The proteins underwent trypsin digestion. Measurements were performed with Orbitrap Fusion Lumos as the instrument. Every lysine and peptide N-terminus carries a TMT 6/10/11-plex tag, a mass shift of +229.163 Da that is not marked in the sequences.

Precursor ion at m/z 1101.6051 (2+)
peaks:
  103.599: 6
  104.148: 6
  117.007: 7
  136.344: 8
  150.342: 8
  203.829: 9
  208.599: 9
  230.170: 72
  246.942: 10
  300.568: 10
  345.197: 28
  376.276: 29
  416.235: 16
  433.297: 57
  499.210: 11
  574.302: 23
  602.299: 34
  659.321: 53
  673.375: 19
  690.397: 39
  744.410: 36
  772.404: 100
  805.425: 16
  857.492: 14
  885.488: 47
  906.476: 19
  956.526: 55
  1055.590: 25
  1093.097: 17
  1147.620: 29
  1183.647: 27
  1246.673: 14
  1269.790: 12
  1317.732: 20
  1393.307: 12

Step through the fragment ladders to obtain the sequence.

Precursor m/z 1101.6051, charge 2+, neutral mass 2201.196 Da.

Reading the y ions from the C-terminus, with water plus a proton (19.018) as the start:
y1 376.276: +357.258 = K(+229.16)
y2 433.297: +57.021 = G
y4 690.397: +257.100 = a gap that fits A + W, or E + Q (order open)
y5 805.425: +115.028 = D
y6 906.476: +101.051 = T
y8 1147.620: +241.144 = a gap that fits L/I + Q (order open)
y9 1246.673: +99.053 = V
End of the y ladder to MH+: 955.53 = an unassigned stretch

The b ladder begins at 1.007 (a proton) and is read from the N-terminus:
b1 345.197: +344.190 = D with the terminal +229.16
b2 416.235: +71.038 = A
b? 602.299: +186.064 = a gap that fits W, or A + D, or E + G (order open)
b? 659.321: +57.022 = G
b? 772.404: +113.083 = L/I
b? 885.488: +113.084 = L/I
b? 956.526: +71.038 = A
b? 1055.590: +99.064 = V
b? 1183.647: +128.057 = Q

The complement of y 906.476 lies 113.09 from b 1183.647: L/I

That gives DA[186.064]GLLAVQLTD[257.100]GK; these steps do not settle the rest. I and L are not distinguished.

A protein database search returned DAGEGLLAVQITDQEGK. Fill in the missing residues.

Gap 186.064 -> GE (186.064)
Gap 257.100 -> QE (257.101)
Peptide mass: 2201.195 Da (calculated).

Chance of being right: 0.99
Explained peaks: y1 at 376.276 | y2 at 433.297 | y4 at 690.397 | y5 at 805.425 | y6 at 906.476 | y8 at 1147.620 | y9 at 1246.673 | y10 at 1317.732 | b1 at 345.197 | b2 at 416.235 | b4 at 602.299 | b5 at 659.321 | b6 at 772.404 | b7 at 885.488 | b8 at 956.526 | b9 at 1055.590 | b10 at 1183.647 | y4-NH3 at 673.375 | a4 at 574.302 | a6 at 744.410 | a7 at 857.492 | precursor-NH3++ at 1093.097 | intact tag at 230.170